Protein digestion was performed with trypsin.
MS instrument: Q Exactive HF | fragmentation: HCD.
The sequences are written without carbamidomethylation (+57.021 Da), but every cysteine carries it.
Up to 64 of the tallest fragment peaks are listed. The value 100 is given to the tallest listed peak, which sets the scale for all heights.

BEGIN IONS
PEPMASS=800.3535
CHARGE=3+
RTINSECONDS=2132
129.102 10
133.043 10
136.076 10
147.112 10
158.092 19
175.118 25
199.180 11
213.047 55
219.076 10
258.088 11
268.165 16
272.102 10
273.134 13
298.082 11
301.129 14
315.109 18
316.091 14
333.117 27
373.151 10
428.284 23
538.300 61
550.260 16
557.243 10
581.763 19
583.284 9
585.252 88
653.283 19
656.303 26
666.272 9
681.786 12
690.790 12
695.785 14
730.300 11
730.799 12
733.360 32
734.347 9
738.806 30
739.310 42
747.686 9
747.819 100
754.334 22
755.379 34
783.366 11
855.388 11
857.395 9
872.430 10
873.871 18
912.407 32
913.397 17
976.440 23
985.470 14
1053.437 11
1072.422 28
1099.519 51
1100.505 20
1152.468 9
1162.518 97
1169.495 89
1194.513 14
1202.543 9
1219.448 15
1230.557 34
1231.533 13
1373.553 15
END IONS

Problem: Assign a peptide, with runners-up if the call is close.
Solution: TGNFHVVTENMPCGTTGTTCSK [0.99]

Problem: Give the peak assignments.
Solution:
m/z 1169.495: y(11)
m/z 585.252: y(11)^2
m/z 1099.519: b(10)
m/z 1230.557: b(11)
m/z 755.379: b(7)
m/z 912.407: y(9)
m/z 1072.422: y(10)
m/z 656.303: b(6)
m/z 754.334: y(7)
m/z 653.283: y(6)
m/z 315.109: int(PCG)
m/z 873.871: b(16)^2
m/z 913.397: y(17)-NH3^2
m/z 550.260: b(10)^2
m/z 985.470: b(9)
m/z 855.388: y(8)
m/z 147.112: y(1)
m/z 129.102: y(1)-H2O
m/z 133.043: imm. C(cam)
m/z 557.243: b(5)
m/z 1152.468: y(11)-NH3

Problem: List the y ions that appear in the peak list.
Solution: y1, y6, y7, y8, y9, y10 and y11.

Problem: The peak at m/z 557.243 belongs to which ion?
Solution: The ion b(5) accounts for m/z 557.243: the first 5 residues (TGNFH), charge 1+.